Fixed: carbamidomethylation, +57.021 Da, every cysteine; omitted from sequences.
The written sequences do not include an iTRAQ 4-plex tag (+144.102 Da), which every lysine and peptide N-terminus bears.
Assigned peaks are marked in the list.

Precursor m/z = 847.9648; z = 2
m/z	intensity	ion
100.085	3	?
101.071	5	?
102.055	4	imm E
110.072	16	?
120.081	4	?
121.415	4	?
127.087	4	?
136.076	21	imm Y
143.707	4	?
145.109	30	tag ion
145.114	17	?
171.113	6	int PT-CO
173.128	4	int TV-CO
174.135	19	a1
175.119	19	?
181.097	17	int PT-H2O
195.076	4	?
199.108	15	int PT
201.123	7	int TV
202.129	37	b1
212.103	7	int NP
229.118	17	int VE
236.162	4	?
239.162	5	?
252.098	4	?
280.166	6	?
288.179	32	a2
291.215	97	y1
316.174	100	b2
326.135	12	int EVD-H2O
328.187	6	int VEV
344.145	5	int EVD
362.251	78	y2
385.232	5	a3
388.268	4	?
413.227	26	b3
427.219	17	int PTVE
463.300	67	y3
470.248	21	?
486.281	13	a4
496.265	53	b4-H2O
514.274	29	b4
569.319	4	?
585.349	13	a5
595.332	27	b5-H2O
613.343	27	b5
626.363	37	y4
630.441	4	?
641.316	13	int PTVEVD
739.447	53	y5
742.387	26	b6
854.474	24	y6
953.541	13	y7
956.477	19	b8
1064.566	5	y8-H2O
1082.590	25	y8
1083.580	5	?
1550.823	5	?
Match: GNPTVEVDLYTAK (confidence 0.99)
Modified residues: only the fixed ones
Elemental formula: C70[13C]6H123N17[15N]2O24
Theoretical neutral mass: 1693.9130 Da
Error: +1.2 ppm
Matched intensity: 87%
Backbone bonds with an ion: 12 of 12
Precursor neutral mass: 1693.915 Da

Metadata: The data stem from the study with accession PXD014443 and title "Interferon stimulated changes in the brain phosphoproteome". The biological source of the sample is Mus musculus. Sample details: material: primary astrocytes; extract: singly phosphorylated peptides; fraction: 2. Protease used: trypsin. Instrument used: Q Exactive.